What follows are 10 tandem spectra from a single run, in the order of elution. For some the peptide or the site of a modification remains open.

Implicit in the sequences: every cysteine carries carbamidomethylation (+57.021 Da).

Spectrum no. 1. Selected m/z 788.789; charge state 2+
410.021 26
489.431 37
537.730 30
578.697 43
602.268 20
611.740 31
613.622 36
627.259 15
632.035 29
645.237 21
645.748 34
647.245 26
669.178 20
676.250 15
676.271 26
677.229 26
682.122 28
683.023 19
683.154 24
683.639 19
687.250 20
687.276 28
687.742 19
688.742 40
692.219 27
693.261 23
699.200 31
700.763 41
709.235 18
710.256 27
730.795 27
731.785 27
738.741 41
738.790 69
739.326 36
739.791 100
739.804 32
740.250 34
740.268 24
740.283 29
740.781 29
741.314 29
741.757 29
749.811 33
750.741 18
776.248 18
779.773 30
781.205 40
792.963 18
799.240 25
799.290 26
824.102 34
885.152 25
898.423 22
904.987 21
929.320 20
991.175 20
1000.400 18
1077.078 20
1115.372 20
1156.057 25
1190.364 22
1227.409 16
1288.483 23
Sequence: none found

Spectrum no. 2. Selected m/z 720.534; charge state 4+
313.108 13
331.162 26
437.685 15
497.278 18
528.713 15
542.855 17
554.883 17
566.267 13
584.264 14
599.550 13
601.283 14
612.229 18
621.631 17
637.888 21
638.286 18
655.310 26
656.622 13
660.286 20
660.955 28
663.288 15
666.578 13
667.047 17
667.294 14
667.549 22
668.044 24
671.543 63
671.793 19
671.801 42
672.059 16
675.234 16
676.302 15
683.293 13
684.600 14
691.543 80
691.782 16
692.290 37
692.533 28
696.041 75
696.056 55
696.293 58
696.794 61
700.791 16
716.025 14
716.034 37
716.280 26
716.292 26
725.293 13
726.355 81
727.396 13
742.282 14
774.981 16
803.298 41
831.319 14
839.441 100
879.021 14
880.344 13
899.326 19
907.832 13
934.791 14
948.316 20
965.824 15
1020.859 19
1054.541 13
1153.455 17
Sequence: KSDGACDS(ph)PSSDKENS(ph)SQIAQDHQK [30%]; or KSDGACDS(ph)PSS(ph)DKENSSQIAQDHQK [20%]; or KSDGACDS(ph)PS(ph)SDKENSSQIAQDHQK [15%]; or KSDGACDS(ph)PSSDKENSS(ph)QIAQDHQK [5%]; or other [30%]
The fragments leave the site open.
Annotation for the leading candidate:
mz,ion
839.441,y7
726.355,y6
696.041,p-H3PO4++++
696.293,p-H3PO4++++ 13C
803.298,b8-H3PO4
716.034,p-H2O++++
716.280,p-NH3++++
331.162,b3
655.310,y5
660.286,y17+++
948.316,b17-NH3++
1020.859,b18++
638.286,y5-NH3
831.319,y21+++
742.282,b20+++
1054.541,y9
907.832,b17-H3PO4++

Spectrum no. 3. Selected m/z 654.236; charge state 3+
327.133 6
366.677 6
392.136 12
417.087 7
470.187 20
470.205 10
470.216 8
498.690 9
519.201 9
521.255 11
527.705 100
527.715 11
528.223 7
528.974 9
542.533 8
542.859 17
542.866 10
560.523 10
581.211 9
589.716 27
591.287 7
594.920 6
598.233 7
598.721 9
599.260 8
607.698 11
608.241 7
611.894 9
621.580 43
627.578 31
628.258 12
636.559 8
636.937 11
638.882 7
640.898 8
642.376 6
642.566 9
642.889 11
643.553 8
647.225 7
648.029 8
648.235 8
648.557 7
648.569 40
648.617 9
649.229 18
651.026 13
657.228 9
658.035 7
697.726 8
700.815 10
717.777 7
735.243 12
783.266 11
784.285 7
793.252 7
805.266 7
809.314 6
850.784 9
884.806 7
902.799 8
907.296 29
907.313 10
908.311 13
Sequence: GYDRGY(ph)DDRDY(ph)YSR [40%]; or GYDRGY(ph)DDRDYY(ph)SR [35%]; or GY(ph)DRGYDDRDY(ph)YSR [5%]; or GY(ph)DRGYDDRDYY(ph)SR [5%]
The fragments leave the site open.
Annotation for the leading candidate:
mz,ion
527.705,y7++
621.580,p-H3PO4+++
907.296,b7
589.716,b9++
470.187,y6++
392.136,y5++
735.243,y10++
783.266,y5
542.866,y11+++ 13C
581.211,b9-NH3++
648.235,p-H2O+++
542.533,y11+++
697.726,y9-H2O++
647.225,b10++
648.557,p-NH3+++

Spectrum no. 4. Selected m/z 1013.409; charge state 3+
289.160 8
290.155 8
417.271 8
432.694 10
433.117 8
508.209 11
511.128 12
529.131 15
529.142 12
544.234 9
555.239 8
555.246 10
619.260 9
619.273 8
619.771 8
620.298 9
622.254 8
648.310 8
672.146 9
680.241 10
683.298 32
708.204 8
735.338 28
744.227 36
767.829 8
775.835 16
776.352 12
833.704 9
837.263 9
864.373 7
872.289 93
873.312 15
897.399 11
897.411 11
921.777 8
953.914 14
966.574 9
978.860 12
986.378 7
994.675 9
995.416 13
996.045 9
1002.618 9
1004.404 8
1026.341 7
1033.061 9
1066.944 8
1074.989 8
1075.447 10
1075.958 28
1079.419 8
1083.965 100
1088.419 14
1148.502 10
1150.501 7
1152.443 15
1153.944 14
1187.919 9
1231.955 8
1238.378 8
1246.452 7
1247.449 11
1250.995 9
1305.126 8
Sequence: (pyro)-QSSY(ph)SQQPYNNQGQQQNMESSGSQGGR [99%]
Annotation:
mz,ion
1083.965,y20++
872.289,b7
744.227,b6
683.298,y13++
735.338,y8
775.835,y15++
529.131,b4
953.914,y18++
995.416,y10
511.128,b4-H2O
1247.449,b10 13C
432.694,y9++
1075.447,y20-NH3++
619.260,y12++
648.310,y7
289.160,y3
555.239,y11++
1246.452,b10
864.373,y9

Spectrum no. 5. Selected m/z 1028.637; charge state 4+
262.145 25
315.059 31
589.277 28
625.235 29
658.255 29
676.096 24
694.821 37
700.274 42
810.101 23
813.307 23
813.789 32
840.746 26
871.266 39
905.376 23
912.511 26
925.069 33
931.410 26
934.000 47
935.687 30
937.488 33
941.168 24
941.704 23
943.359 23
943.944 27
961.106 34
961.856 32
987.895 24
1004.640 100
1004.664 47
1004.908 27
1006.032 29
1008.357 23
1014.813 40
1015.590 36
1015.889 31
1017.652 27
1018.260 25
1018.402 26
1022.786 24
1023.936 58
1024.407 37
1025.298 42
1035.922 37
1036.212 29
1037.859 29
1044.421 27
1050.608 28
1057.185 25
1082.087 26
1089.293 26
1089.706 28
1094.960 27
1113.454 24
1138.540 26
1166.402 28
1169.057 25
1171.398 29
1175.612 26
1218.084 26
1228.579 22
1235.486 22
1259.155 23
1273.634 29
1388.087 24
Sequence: none found

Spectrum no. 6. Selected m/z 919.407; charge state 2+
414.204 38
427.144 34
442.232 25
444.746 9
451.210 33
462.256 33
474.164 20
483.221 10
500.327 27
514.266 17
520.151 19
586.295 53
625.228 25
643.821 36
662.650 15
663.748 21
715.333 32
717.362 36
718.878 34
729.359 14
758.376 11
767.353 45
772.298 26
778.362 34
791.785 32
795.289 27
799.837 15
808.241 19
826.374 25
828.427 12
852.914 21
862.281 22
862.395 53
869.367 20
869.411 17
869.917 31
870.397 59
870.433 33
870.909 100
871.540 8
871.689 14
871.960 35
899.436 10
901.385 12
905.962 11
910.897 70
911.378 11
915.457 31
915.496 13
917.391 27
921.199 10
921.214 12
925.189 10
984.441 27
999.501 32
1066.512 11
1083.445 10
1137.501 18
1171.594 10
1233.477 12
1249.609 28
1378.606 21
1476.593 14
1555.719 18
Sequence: ALGGDVS(ph)DQSLESHSQK [95%]
Annotation:
mz,ion
910.897,p-NH3++
870.397,p-H3PO4++
586.295,y5
414.204,b5
778.362,y15-H3PO4++
715.333,y6
915.457,y8
795.289,b8
1378.606,b14-H3PO4
1555.719,y15-H3PO4
1476.593,b14
828.427,y7

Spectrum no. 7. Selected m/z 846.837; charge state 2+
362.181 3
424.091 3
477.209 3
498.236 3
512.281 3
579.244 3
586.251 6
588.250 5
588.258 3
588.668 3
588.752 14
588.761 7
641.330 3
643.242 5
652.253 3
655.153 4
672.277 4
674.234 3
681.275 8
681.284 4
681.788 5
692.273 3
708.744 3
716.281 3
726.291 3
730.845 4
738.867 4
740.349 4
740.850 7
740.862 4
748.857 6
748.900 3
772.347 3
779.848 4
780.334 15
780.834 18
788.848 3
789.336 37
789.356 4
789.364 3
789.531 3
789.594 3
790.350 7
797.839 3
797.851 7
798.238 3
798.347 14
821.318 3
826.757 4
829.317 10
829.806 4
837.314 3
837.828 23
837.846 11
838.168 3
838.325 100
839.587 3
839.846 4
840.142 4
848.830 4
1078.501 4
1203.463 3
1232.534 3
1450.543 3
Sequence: QNFSS(ph)QS(ph)LEHVEK [70%]; or QNFS(ph)SQS(ph)LEHVEK [10%]; or QNFS(ph)S(ph)QSLEHVEK [5%]
The fragments leave the site open.
Annotation for the leading candidate:
mz,ion
838.325,p-NH3++
837.828,p-H2O++
797.851,p-H3PO4++
643.242,y10-H2O++
477.209,b4
652.253,y10++
512.281,y4
641.330,y5
1450.543,y11
362.181,a3

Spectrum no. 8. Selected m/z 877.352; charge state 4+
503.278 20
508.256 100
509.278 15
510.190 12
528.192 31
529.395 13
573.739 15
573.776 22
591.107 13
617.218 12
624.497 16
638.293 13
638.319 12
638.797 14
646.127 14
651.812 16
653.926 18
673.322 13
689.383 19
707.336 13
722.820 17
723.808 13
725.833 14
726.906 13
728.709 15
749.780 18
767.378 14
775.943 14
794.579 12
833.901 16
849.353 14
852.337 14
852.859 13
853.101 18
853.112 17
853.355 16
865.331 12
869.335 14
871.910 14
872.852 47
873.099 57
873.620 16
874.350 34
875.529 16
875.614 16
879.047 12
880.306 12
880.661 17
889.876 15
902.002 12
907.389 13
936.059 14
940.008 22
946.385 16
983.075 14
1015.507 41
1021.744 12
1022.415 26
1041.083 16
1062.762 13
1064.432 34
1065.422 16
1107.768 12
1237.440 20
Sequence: EGEETEGS(ph)EEDDKENDKTEEMPNDSVLENK [30%]; or EGEET(ph)EGSEEDDKENDKTEEMPNDSVLENK [15%]; or EGEETEGSEEDDKENDKT(ph)EEMPNDSVLENK [10%]; or other [45%]
The fragments leave the site open.
Annotation for the leading candidate:
mz,ion
508.256,y9++
873.099,p-NH3++++
872.852,p-H2O++++
1015.507,y9
1064.432,y27+++
528.192,b5-H2O
940.008,b24+++
573.776,y10++
503.278,y4
1237.440,b21-H2O++
689.383,y6
853.112,p-H3PO4++++ 13C
638.797,y11++ 13C
638.293,y11++
707.336,y18+++
852.859,p-H3PO4++++

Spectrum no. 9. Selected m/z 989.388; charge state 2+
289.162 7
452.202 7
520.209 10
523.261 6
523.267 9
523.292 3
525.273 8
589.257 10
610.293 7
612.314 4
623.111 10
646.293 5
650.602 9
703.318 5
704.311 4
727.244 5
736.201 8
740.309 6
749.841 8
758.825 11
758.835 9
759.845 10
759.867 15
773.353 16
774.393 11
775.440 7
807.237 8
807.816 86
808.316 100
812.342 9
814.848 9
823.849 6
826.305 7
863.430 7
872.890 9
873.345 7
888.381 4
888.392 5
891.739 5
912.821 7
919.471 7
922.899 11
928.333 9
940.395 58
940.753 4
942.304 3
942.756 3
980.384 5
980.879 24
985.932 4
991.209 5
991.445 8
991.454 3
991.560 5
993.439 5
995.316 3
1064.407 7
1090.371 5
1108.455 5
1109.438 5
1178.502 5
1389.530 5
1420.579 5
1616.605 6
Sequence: DCVLTIS(ph)EEM(ox)FS(ph)KDK [30%]; or DCVLT(ph)ISEEM(ox)FS(ph)KDK [5%]; or other [65%]
The fragments leave the site open.
Annotation for the leading candidate:
mz,ion
940.395,p-H3PO4++
980.879,p-NH3++
589.257,b5
980.384,y7
1389.530,y10
1109.438,y8
704.311,y5

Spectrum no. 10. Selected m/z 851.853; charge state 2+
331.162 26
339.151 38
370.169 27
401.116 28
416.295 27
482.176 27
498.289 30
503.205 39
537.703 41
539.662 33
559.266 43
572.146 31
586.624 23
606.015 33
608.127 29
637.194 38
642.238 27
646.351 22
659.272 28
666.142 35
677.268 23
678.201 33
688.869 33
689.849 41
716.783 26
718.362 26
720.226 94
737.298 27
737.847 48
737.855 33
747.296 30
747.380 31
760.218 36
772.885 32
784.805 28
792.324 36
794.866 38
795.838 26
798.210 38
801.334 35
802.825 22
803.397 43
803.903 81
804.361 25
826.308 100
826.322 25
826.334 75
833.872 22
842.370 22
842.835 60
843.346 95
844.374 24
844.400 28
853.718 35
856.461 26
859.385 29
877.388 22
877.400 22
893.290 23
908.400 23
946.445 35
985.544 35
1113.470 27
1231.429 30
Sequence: TQTGDSSSISSFSY(ph)R [50%]; or TQTGDSSSISS(ph)FSYR [25%]; or TQTGDSSSISSFS(ph)YR [15%]; or TQTGDSSSIS(ph)SFSYR [5%]
The fragments leave the site open.
Annotation for the leading candidate:
mz,ion
826.308,y6
843.346,p-NH3++
842.835,p-H2O++
503.205,b5
792.324,y14-H2O++
801.334,y14++
859.385,b9-H2O
659.272,b7-H2O
401.116,y2-NH3
370.169,b4-H2O
737.298,y13++
1113.470,y9
331.162,b3
677.268,b7
877.388,b9

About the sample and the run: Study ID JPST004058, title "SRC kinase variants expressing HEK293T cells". The sample was taken from Homo sapiens. Experimental condition: strain: HEK293T; material: cell lysate; extract: TiO2 phosphopeptide enrichment. Peptides were generated by digestion with trypsin.